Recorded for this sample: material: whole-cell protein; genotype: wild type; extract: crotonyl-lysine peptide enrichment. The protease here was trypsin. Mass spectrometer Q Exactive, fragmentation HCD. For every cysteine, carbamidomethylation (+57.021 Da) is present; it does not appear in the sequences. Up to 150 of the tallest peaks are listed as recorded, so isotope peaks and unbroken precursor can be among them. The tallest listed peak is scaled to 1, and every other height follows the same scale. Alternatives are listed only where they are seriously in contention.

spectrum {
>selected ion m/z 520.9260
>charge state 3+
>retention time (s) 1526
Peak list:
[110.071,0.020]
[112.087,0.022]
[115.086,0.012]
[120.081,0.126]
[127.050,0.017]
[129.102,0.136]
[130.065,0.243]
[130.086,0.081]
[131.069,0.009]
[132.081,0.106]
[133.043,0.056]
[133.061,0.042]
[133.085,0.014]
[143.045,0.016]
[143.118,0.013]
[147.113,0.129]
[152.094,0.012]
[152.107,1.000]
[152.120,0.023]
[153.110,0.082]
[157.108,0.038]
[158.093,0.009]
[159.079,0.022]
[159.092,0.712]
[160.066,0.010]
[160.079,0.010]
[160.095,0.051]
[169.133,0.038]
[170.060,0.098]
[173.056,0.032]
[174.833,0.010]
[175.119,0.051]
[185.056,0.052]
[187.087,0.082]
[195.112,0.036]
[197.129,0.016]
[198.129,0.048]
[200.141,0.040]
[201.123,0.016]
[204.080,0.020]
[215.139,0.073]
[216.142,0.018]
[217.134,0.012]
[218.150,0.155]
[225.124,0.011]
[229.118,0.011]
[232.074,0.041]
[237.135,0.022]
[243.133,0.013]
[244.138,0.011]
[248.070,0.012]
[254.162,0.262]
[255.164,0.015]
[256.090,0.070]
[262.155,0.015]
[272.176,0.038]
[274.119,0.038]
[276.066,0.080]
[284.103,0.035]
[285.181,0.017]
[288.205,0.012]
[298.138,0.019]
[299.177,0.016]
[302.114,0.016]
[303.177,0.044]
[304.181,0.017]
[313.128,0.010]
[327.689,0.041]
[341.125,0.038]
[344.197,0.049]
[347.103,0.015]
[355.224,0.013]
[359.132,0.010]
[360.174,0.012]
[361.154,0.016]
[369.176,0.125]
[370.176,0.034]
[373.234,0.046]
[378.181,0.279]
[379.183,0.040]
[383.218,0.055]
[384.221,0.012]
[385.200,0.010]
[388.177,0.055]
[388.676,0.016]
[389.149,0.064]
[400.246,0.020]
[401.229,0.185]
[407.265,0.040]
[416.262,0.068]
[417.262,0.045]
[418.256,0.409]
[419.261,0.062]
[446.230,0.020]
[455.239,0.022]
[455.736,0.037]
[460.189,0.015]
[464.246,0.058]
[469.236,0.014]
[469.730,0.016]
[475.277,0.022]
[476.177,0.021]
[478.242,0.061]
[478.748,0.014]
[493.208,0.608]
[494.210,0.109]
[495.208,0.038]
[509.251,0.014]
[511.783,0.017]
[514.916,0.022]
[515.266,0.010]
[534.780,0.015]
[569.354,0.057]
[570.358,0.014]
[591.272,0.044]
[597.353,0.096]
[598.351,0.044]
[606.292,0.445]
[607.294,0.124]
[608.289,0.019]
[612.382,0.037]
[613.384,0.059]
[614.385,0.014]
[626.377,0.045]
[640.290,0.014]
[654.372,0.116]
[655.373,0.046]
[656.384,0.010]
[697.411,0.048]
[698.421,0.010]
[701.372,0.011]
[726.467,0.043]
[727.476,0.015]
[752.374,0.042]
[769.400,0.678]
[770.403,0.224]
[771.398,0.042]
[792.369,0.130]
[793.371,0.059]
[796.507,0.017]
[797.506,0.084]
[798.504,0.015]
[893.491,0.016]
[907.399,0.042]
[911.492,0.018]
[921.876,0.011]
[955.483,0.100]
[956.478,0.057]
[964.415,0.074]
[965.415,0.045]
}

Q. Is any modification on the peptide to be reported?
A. Yes. The peptide carries the following: crotonylation on K4.

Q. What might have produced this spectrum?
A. RPFK(+68.03)GDWLDCAK (99%)

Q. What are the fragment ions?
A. 159.092 immonium W, 769.400 b6+, 493.208 y4+, 606.292 y5+, 378.181 y3+, 254.162 b2+, 770.403 b6+ 13C, 401.229 b3+, 218.150 y2+, 129.102 y1-H2O+, 792.369 y6+, 147.113 y1+, 120.081 immonium F, 369.176 int(K(+68.03)GD), 607.294 y5+ 13C, 654.372 b5+, 494.210 y4+ 13C, 955.483 b7+, 597.353 b4+, 130.086 y1-NH3+, 276.066 int(DC), 964.415 y8+, 389.149 int(LDC), 478.242 b7++, 793.371 y6+ 13C, 956.478 b7+ 13C, 569.354 a4+, 133.043 immonium C(cam), 388.177 y6-NH3++, 383.218 b3-H2O+, 160.095 immonium W 13C, 344.197 int(FK(+68.03)), 373.234 a3+, 655.373 b5+ 13C, 965.415 y8+ 13C, 626.377 a5+, 598.351 b4+ 13C, 907.399 y7+, 752.374 b6-NH3+, 232.074 int(CA), 327.689 b5++, 379.183 y3+ 13C, 200.141 y2-H2O+, 274.119 int(DW-CO), 370.176 int(K(+68.03)GD) 13C, 173.056 int(GD), 112.087 immonium R-NH3, 237.135 b2-NH3+, 476.177 y4-NH3+, 204.080 int(CA-CO), 302.114 int(DW), 299.177 b4++, 469.730 b7-NH3++, 388.676 y6-NH3++ 13C, 201.123 y2-NH3+, 361.154 y3-NH3+, 255.164 b2+ 13C, 534.780 b8++, 347.103 int(DCA), 460.189 int(LDCA), 478.748 b7++ 13C, 469.236 b7-H2O++, 570.358 a4+ 13C, 248.070 int(DC-CO), 384.221 b3-H2O+ 13C, 229.118 int(LD), 385.200 b6++

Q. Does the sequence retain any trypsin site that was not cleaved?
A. Count: 0.

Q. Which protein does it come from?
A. ATP-dependent 6-phosphofructokinase isozyme 1 (pfkA, P0A797), residues 306 to 317.

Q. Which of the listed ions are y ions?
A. y1, y2, y3, y4, y5, y6, y7 and y8.